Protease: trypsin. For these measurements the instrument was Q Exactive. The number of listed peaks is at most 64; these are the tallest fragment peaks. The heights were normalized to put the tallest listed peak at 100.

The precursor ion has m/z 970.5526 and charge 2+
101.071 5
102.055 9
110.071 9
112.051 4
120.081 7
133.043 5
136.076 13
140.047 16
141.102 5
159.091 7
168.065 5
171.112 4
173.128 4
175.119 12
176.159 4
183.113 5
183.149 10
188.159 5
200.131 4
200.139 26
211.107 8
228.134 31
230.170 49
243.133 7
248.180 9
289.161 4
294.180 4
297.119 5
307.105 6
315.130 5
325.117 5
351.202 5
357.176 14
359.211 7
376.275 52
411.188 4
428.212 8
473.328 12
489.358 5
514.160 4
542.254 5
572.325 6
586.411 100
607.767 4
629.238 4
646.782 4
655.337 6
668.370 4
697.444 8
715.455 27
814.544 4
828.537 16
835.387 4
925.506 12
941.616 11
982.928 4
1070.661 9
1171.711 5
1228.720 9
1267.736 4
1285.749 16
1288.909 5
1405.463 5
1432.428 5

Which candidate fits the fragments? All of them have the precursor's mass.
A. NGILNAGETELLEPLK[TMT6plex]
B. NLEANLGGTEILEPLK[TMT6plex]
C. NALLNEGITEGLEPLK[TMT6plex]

Candidate B, NLEANLGGTEILEPLK[TMT6plex]. Matched fragment ions of the b and y series: 8 for A, 15 for B and 8 for C.

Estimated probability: 0.99
Interpreted peaks: E immonium = 102.055, int(LG) = 171.112, a2 = 200.139, b2-NH3 = 211.107, b2 = 228.134, tag ion = 230.170, int(LE) = 243.133, int(EAN-H2O) = 297.119, int(EAN) = 315.130, b3 = 357.176, y1 = 376.275, b4-NH3 = 411.188, b4 = 428.212, y2 = 489.358, b5 = 542.254, y3 = 586.411, b6 = 655.337, y4-H2O = 697.444, y4 = 715.455, y5 = 828.537, y6 = 941.616, y7 = 1070.661, y8 = 1171.711, y9 = 1228.720, y10-H2O = 1267.736, y10 = 1285.749